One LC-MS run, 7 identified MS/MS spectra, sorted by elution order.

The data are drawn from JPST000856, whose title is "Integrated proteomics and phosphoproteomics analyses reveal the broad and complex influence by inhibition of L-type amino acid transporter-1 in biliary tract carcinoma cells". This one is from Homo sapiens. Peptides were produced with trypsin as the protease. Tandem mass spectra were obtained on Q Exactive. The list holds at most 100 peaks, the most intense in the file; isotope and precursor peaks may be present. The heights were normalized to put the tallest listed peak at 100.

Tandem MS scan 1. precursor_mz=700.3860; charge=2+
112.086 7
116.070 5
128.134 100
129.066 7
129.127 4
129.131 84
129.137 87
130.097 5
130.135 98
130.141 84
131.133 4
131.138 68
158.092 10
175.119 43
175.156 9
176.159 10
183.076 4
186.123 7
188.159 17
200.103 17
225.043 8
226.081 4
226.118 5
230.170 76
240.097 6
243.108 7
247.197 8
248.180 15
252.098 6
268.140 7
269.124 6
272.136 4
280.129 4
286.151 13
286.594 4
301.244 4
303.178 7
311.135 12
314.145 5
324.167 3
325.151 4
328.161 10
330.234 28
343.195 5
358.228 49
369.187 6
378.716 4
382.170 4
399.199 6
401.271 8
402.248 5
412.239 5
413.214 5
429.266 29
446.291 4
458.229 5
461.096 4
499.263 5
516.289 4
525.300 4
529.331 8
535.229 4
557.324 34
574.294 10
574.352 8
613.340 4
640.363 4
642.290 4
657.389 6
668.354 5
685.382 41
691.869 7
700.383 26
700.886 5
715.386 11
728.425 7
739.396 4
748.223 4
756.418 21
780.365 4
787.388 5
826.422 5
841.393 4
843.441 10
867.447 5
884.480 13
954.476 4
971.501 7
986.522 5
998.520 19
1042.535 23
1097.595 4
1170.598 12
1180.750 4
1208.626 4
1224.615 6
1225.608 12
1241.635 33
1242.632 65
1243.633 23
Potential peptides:
  [TMT6plex]-QAQQAQNVQR [firm, 99%]
Modified residues: a TMT 6/10/11-plex tag on the N-terminus | Bonds covered: 9 of 9 | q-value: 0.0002
Annotated peaks:
* 175.119 = y1
* 303.178 = y2
* 402.248 = y3
* 516.289 = y4
* 715.386 = y6
* 843.441 = y7
* 971.501 = y8
* 1042.535 = y9
* 358.228 = b1
* 429.266 = b2
* 557.324 = b3
* 685.382 = b4
* 756.418 = b5
* 884.480 = b6
* 998.520 = b7
* 1097.595 = b8
* 158.092 = y1-17
* 286.151 = y2-17
* 499.263 = y4-17
* 826.422 = y7-17
* 954.476 = y8-17
* 412.239 = b2-17
* 668.354 = b4-17
* 739.396 = b5-17
* 867.447 = b6-17
* 1208.626 = b9-17
* 330.234 = a1
* 401.271 = a2
* 529.331 = a3
* 657.389 = a4
* 728.425 = a5
* 691.869 = precursor-17^2
* 700.383 = precursor^2
* 200.103 = internal-AQ
* 243.108 = internal-QN
* 314.145 = internal-AQN
* 328.161 = internal-AQQ
* 399.199 = internal-AQQA
* 413.214 = internal-AQNV
* 112.086 = imm(R-17)
* 230.170 = whole tag
* 128.134 = reporter ion
* 129.127 = reporter ion
* 129.131 = reporter ion
* 129.137 = reporter ion
* 130.135 = reporter ion
* 130.141 = reporter ion
* 131.133 = reporter ion
* 131.138 = reporter ion
* 700.886 = precursor^2 M+1

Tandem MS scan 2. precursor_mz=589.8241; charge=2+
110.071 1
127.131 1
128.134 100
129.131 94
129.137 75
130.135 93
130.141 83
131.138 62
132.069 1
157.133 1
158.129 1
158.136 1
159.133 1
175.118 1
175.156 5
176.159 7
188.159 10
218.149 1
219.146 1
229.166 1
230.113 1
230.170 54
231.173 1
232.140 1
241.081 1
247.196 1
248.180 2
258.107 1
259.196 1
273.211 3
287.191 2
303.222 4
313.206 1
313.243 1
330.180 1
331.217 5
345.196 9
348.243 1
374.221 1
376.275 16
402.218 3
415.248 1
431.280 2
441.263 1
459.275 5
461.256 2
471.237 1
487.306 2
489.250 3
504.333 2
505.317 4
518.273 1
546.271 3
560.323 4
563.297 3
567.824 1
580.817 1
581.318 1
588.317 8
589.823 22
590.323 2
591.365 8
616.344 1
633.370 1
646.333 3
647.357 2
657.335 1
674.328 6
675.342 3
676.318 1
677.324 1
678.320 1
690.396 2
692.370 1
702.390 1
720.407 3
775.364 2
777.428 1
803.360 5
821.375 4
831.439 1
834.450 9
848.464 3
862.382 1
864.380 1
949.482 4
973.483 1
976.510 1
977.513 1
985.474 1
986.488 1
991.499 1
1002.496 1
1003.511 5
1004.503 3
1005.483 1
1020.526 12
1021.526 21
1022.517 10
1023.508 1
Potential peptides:
  [TMT6plex]-DGSGQEK[TMT6plex] [firm, 99%]
Modified residues: a TMT 6/10/11-plex tag on the N-terminus and a TMT 6/10/11-plex tag on K7 | Bonds covered: 6 of 6 | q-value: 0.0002
Annotated peaks:
* 376.275 = y1
* 505.317 = y2
* 633.370 = y3
* 690.396 = y4
* 777.428 = y5
* 834.450 = y6
* 345.196 = b1
* 402.218 = b2
* 489.250 = b3
* 546.271 = b4
* 674.328 = b5
* 487.306 = y2-18
* 616.344 = y3-17
* 471.237 = b3-18
* 374.221 = a2
* 461.256 = a3
* 518.273 = a4
* 646.333 = a5
* 580.817 = precursor-18^2
* 589.823 = precursor^2
* 230.170 = whole tag
* 127.131 = reporter ion
* 128.134 = reporter ion
* 129.131 = reporter ion
* 129.137 = reporter ion
* 130.135 = reporter ion
* 130.141 = reporter ion
* 131.138 = reporter ion
* 231.173 = whole tag M+1
* 581.318 = precursor-18^2 M+1
* 590.323 = precursor^2 M+1

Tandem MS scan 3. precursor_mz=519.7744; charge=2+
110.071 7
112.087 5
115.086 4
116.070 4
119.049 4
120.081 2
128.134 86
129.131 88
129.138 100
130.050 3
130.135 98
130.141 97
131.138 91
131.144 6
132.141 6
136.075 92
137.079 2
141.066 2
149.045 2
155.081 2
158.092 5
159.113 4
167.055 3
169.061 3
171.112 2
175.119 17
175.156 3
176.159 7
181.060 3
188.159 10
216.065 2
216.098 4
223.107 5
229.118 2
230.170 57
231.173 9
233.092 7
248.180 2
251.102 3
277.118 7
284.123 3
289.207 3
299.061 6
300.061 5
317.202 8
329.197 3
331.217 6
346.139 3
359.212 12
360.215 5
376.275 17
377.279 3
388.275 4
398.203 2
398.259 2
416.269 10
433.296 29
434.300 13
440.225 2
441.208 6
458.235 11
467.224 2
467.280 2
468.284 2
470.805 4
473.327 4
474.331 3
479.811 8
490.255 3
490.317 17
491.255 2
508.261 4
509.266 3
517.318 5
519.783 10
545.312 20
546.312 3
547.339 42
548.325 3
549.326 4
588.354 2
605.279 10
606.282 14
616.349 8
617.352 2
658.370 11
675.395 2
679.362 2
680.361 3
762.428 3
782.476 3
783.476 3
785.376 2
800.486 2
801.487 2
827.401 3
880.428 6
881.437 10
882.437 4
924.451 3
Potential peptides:
  [Acetyl]-AYSQGGGK[TMT6plex] [firm, 99%]
Modified residues: acetylation on the N-terminus and a TMT 6/10/11-plex tag on K8 | Bonds covered: 6 of 7 | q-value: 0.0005
Annotated peaks:
* 376.275 = y1
* 433.296 = y2
* 490.317 = y3
* 547.339 = y4
* 675.395 = y5
* 762.428 = y6
* 277.118 = b2
* 416.269 = y2-17
* 658.370 = y5-17
* 346.139 = b3-18
* 136.075 = imm(Y)
* 230.170 = whole tag
* 128.134 = reporter ion
* 129.131 = reporter ion
* 129.138 = reporter ion
* 130.135 = reporter ion
* 130.141 = reporter ion
* 131.138 = reporter ion
* 131.144 = reporter ion
* 132.141 = reporter ion M+1
* 137.079 = imm(Y) M+1
* 231.173 = whole tag M+1
* 377.279 = y1 M+1
* 434.300 = y2 M+1

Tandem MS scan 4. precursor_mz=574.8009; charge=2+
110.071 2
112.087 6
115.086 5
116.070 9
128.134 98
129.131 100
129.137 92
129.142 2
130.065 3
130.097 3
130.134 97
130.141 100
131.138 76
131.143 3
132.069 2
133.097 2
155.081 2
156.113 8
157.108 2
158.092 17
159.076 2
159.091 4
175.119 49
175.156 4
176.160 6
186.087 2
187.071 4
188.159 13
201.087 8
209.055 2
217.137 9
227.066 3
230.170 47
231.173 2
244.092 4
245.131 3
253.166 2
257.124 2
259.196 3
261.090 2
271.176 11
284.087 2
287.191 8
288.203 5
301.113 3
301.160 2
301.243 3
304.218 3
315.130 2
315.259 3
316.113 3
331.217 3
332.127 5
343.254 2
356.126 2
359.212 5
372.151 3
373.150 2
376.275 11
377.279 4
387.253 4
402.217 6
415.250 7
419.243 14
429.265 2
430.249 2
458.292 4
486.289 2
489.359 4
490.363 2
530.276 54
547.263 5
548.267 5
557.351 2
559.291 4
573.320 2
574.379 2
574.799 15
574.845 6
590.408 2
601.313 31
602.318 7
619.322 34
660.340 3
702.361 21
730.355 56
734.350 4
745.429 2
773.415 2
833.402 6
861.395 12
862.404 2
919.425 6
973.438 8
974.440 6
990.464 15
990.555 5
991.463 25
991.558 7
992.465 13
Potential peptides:
  [TMT6plex]-GQDAEMLR [firm, 99%]
Modified residues: a TMT 6/10/11-plex tag on the N-terminus | Bonds covered: 7 of 7 | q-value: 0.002
Annotated peaks:
* 175.119 = y1
* 288.203 = y2
* 419.243 = y3
* 619.322 = y5
* 734.350 = y6
* 287.191 = b1
* 415.250 = b2
* 530.276 = b3
* 601.313 = b4
* 730.355 = b5
* 861.395 = b6
* 157.108 = y1-18
* 158.092 = y1-17
* 271.176 = y2-17
* 402.217 = y3-17
* 301.160 = y5-18^2
* 259.196 = a1
* 387.253 = a2
* 573.320 = a4
* 702.361 = a5
* 833.402 = a6
* 574.799 = precursor^2
* 159.076 = internal-DA-28
* 187.071 = internal-DA
* 201.087 = internal-AE
* 217.137 = internal-ML-28
* 244.092 = internal-QD
* 245.131 = internal-ML
* 261.090 = internal-EM
* 315.130 = internal-QDA
* 316.113 = internal-DAE
* 332.127 = internal-AEM
* 112.087 = imm(R-17)
* 230.170 = whole tag
* 128.134 = reporter ion
* 129.131 = reporter ion
* 129.137 = reporter ion
* 129.142 = reporter ion
* 130.134 = reporter ion
* 130.141 = reporter ion
* 131.138 = reporter ion
* 131.143 = reporter ion
* 231.173 = whole tag M+1
* 602.318 = b4 M+1
* 862.404 = b6 M+1

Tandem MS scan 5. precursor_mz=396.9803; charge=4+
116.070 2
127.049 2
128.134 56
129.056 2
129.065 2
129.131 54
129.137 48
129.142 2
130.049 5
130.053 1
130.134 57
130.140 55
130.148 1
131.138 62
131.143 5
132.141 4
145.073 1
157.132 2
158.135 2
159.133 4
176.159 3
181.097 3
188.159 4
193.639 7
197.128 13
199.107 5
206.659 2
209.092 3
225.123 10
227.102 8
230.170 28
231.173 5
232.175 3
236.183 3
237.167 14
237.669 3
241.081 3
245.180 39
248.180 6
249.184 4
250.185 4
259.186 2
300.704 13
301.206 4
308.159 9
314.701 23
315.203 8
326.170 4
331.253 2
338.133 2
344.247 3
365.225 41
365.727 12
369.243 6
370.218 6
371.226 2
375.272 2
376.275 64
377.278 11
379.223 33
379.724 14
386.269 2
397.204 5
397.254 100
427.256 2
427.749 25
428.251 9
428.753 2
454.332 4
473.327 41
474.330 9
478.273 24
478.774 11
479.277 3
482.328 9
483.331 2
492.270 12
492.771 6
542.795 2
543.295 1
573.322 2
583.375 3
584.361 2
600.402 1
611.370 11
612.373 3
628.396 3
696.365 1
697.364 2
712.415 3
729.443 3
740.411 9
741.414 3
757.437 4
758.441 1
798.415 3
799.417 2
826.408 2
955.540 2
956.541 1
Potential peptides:
  [TMT6plex]-RLEEPEEPK[TMT6plex] [firm, 99%]
Modified residues: a TMT 6/10/11-plex tag on the N-terminus and a TMT 6/10/11-plex tag on K9 | Bonds covered: 7 of 8 | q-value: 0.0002
Annotated peaks:
* 376.275 = y1
* 473.327 = y2
* 237.167 = y2^2
* 386.269 = b1
* 193.639 = b1^2
* 628.396 = b3
* 314.701 = b3^2
* 757.437 = b4
* 379.223 = b4^2
* 427.749 = b5^2
* 492.270 = b6^2
* 584.361 = y3-18
* 482.328 = b2-17
* 611.370 = b3-17
* 740.411 = b4-17
* 370.218 = b4-18^2
* 600.402 = a3
* 729.443 = a4
* 199.107 = internal-EP-28
* 209.092 = internal-EP-18
* 227.102 = internal-EP
* 230.170 = whole tag
* 128.134 = reporter ion
* 129.131 = reporter ion
* 129.137 = reporter ion
* 129.142 = reporter ion
* 130.134 = reporter ion
* 130.140 = reporter ion
* 130.148 = reporter ion
* 131.138 = reporter ion
* 131.143 = reporter ion
* 132.141 = reporter ion M+1
* 231.173 = whole tag M+1
* 237.669 = y2^2 M+1
* 315.203 = b3^2 M+1
* 377.278 = y1 M+1
* 379.724 = b4^2 M+1
* 428.251 = b5^2 M+1
* 428.753 = b5^2 M+2
* 474.330 = y2 M+1
* 483.331 = b2-17 M+1
* 492.771 = b6^2 M+1
* 612.373 = b3-17 M+1
* 741.414 = b4-17 M+1
* 758.441 = b4 M+1

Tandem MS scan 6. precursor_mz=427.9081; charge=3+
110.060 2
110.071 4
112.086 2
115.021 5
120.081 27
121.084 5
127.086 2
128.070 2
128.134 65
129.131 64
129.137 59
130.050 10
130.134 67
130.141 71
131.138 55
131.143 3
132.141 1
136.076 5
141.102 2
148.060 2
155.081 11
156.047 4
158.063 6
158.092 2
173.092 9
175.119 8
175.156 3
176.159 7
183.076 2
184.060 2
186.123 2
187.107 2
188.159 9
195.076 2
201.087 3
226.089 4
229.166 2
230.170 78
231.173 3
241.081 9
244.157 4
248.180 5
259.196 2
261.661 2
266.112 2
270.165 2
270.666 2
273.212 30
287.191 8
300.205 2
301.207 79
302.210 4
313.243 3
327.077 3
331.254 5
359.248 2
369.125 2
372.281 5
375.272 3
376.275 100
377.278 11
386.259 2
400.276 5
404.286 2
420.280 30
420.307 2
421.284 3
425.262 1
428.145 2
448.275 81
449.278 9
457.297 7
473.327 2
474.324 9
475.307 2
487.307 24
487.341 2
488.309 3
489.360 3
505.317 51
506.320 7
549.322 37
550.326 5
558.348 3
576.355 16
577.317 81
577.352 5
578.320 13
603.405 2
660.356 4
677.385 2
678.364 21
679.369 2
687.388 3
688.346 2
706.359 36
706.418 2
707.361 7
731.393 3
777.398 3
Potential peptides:
  [TMT6plex]-AFEEAEK[TMT6plex] [firm, 99%]
Modified residues: a TMT 6/10/11-plex tag on the N-terminus and a TMT 6/10/11-plex tag on K7 | Bonds covered: 6 of 6 | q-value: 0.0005
Annotated peaks:
* 376.275 = y1
* 505.317 = y2
* 576.355 = y3
* 301.207 = b1
* 448.275 = b2
* 577.317 = b3
* 706.359 = b4
* 777.398 = b5
* 359.248 = y1-17
* 487.307 = y2-18
* 244.157 = y2-18^2
* 558.348 = y3-18
* 687.388 = y4-18
* 688.346 = b4-18
* 273.212 = a1
* 420.280 = a2
* 549.322 = a3
* 678.364 = a4
* 173.092 = internal-EA-28
* 183.076 = internal-EA-18
* 201.087 = internal-EA
* 120.081 = imm(F)
* 230.170 = whole tag
* 128.134 = reporter ion
* 129.131 = reporter ion
* 129.137 = reporter ion
* 130.134 = reporter ion
* 130.141 = reporter ion
* 131.138 = reporter ion
* 131.143 = reporter ion
* 121.084 = imm(F) M+1
* 132.141 = reporter ion M+1
* 231.173 = whole tag M+1
* 302.210 = b1 M+1
* 377.278 = y1 M+1
* 421.284 = a2 M+1
* 449.278 = b2 M+1
* 488.309 = y2-18 M+1
* 506.320 = y2 M+1
* 550.326 = a3 M+1
* 578.320 = b3 M+1
* 679.369 = a4 M+1
* 707.361 = b4 M+1

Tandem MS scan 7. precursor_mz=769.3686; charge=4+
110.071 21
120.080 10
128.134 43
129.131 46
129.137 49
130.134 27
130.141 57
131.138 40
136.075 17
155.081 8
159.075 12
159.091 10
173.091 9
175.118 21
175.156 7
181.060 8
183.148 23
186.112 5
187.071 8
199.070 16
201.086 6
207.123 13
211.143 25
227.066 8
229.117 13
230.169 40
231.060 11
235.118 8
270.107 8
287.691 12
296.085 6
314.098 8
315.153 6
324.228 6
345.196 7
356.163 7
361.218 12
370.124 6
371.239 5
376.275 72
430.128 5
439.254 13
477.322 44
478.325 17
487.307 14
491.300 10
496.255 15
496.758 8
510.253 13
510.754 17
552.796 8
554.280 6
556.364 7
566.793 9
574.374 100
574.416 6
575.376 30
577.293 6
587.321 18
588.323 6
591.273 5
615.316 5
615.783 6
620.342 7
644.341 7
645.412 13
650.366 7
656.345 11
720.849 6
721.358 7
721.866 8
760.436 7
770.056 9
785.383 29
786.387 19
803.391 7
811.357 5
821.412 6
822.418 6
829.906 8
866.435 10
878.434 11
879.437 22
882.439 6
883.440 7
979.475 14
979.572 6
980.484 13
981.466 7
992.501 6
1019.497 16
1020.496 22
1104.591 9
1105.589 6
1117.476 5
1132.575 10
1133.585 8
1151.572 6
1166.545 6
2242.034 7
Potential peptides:
  [TMT6plex]-IEDS[Phospho]EPHIPLIDDTDAEDDAPTK[TMT6plex] [firm, 99%]
Modified residues: a TMT 6/10/11-plex tag on the N-terminus, phosphorylation on S4 and a TMT 6/10/11-plex tag on K23 | Bonds covered: 9 of 22 | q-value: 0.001
Annotated peaks:
* 376.275 = y1
* 477.322 = y2
* 574.374 = y3
* 287.691 = y3^2
* 645.412 = y4
* 760.436 = y5
* 587.321 = b3
* 1117.476 = b7
* 615.783 = b8^2
* 720.849 = b10^2
* 556.364 = y3-18
* 656.345 = b4-98
* 785.383 = b5-98
* 882.439 = b6-98
* 1019.497 = b7-98
* 510.253 = b7-98^2
* 1132.575 = b8-98
* 566.793 = b8-98^2
* 615.316 = b9-98^2
* 324.228 = internal-IPL
* 439.254 = internal-PLID
* 554.280 = internal-PLIDD
* 110.071 = imm(H)
* 230.169 = whole tag
* 128.134 = reporter ion
* 129.131 = reporter ion
* 129.137 = reporter ion
* 130.134 = reporter ion
* 130.141 = reporter ion
* 131.138 = reporter ion
* 478.325 = y2 M+1
* 510.754 = b7-98^2 M+1
* 575.376 = y3 M+1
* 588.323 = b3 M+1
* 786.387 = b5-98 M+1
* 1133.585 = b8-98 M+1